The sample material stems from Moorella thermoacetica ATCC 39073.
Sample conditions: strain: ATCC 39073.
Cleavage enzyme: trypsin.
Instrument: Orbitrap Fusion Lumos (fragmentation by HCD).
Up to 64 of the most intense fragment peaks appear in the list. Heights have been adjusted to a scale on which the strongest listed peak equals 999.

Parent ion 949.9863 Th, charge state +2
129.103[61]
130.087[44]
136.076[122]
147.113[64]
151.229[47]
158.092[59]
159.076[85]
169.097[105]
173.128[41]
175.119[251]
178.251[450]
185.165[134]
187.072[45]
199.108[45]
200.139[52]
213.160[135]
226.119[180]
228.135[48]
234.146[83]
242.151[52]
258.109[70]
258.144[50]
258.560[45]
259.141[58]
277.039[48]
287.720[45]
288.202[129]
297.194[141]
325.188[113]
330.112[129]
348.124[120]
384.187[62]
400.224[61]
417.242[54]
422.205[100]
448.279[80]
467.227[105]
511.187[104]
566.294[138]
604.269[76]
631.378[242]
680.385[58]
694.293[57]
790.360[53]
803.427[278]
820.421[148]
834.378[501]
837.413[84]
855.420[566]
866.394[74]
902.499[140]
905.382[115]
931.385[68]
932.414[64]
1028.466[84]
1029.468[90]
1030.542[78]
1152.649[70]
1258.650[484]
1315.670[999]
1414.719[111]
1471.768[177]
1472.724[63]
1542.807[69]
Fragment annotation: [(175.119, "y1 +R"), (288.202, "y2 +I"), (417.242, "y3 +E"), (631.378, "y5 +TI"), (803.427, "y7 +GD"), (902.499, "y8 +V"), (1030.542, "y9 +Q"), (1258.650, "y11 +PM"), (1315.670, "y12 +G"), (1414.719, "y13 +V"), (1471.768, "y14 +G"), (1542.807, "y15 +A"), (820.421, "y16(2+) +P"), (159.076, "b2 +TG"), (158.092, "y1-NH3"), (400.224, "y3-NH3"), (467.227, "b6-H2O"), (566.294, "b7-H2O"), (169.097, "internal PA"), (199.108, "internal TP"), (200.139, "internal QV-CO"), (226.119, "internal PAG"), (228.135, "internal QV"), (325.188, "internal PAGV")]
Proposed sequence: TGTPAGVGPMQVGDTIEIR (0.99)
Formula: C80H135N23O28S
Theoretical neutral mass: 1897.9568 Da
Explained intensity: 49%
Precursor neutral mass: 1897.958 Da
Peptide ends: one end was not made by the enzyme
Residues whose order the peaks leave open: T1-G2, P9-M10, G13-D14, T15-I16